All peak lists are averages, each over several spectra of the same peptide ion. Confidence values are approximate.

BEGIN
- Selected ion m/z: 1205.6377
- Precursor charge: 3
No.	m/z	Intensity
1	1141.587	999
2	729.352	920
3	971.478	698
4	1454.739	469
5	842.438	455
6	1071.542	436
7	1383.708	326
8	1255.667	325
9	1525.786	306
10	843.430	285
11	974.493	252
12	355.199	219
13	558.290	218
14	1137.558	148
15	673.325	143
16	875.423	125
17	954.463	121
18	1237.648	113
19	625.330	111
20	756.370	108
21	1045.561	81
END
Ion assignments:
ion	m/z
y5	558.290
y7 +GN	729.352
y8 +L	842.438
y9 +E	971.478
y11 +AV	1141.587
y13 +EI	1383.708
y14 +A	1454.739
y15 +A	1525.786
b9	875.423
b10 +V	974.493
b11 +Y	1137.558
b20 2+	1045.561
b24 2+	1237.648
y3-H2O	355.199
y9-NH3	954.463
b7-H2O	625.330
b8-H2O	756.370
y8 isotope	843.430
Plausible peptides:
1. IAAGTQTMTVYKPITLLAN(+0.98)TAAEIAVELGNGQEPK, probability 90%
Modifications: deamidation on N19; Chemical formula: C159H264N40O53S; Matched intensity: 87%; Cleavages seen: 11 of 34; Protein: D-xylose-binding periplasmic protein (xylF, P37387); Protein positions: 254-288; Organism: Escherichia coli

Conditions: The analysed material came from Escherichia coli. Precursors were fragmented using HCD.